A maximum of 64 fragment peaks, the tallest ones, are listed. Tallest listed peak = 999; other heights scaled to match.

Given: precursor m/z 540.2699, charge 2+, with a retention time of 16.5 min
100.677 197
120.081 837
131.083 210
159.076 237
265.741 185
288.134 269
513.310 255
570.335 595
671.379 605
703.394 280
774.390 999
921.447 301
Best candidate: GTFCTGPQIR (0.99)
Chemical formula: C46H74N14O14S
Calculated mass: 1078.5230 Da
Error: +2.1 ppm
Matched intensity: 87%
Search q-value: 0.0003
What each peak is: 513.310 -> y_4, 570.335 -> y_5, 671.379 -> y_6, 774.390 -> y_7, 921.447 -> y_8, 159.076 -> b_2, 288.134 -> b_3-H2O, 131.083 -> a_2, 120.081 -> imm. F

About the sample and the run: Material from Eubacterium maltosivorans was analysed. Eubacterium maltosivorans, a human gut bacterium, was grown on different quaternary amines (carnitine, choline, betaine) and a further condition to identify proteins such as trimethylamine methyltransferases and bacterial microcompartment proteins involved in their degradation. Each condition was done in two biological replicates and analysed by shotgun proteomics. Enzymatic digestion was performed using trypsin. Instrument: Orbitrap Exploris 480; fragmentation: HCD.